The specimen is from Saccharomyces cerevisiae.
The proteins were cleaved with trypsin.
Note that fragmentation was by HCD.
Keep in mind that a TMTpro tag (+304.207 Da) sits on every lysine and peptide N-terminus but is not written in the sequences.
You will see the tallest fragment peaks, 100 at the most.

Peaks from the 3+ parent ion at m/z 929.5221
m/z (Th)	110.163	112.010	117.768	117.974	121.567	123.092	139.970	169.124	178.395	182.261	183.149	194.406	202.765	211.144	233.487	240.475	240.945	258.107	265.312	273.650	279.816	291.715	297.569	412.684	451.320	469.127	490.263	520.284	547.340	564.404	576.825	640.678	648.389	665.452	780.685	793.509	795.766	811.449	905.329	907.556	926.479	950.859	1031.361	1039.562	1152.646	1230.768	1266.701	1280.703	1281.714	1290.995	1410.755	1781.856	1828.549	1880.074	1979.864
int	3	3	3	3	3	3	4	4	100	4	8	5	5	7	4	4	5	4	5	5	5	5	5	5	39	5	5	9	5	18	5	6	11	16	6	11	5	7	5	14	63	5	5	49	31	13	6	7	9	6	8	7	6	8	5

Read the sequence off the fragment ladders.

The precursor has m/z 929.5221 and charge 3+, which gives a neutral mass of 2785.544 Da.

Reading from the C-terminal end, the y series starts at water plus a proton (19.018):
y1 451.320: +432.302 = K(+304.21)
y2 564.404: +113.084 = L/I
y3 665.452: +101.048 = T
y4 793.509: +128.057 = Q
y5 907.556: +114.047 = N
y 1230.768: +323.212 = a gap, not read here
Difference between MH+ and the last y ion: 1555.78 = a gap, not read here

b ladder from the N-terminus, baseline proton = 1.007:
b2 547.340: +546.333 = a gap consistent with E + L/I, after taking off the terminal +304.21
b3 648.389: +101.049 = T
b4 811.449: +163.060 = Y
b5 926.479: +115.030 = D
b6 1039.562: +113.083 = L/I
b7 1152.646: +113.084 = L/I
b8 1280.703: +128.057 = Q

The complement of y 1230.768 lies 276.09 from b 1280.703: a gap consistent with E + M(+15.99)

Sequence with mass gaps: (546.333 Da)TYDLLQ(276.09 Da)(323.212 Da)NQTLK. Leu and Ile weigh the same, so both are written L.

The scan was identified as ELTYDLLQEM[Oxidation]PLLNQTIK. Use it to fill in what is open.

The gap of 546.333 is [TMTpro]-EL, calculated 546.334.
The gap of 276.09 is EM[Oxidation], calculated 276.078.
The gap of 323.212 is PLL, calculated 323.221.
The whole peptide comes to 2785.543 Da, against 2785.544 measured.

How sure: confident, 99%
Assignments:
- 451.320: y1
- 564.404: y2
- 665.452: y3
- 793.509: y4
- 907.556: y5
- 1230.768: y8
- 547.340: b2
- 648.389: b3
- 811.449: b4
- 926.479: b5
- 1039.562: b6
- 1152.646: b7
- 1280.703: b8
- 183.149: internal PL-CO
- 211.144: internal PL
- 258.107: internal QE
- 1281.714: b8 iso1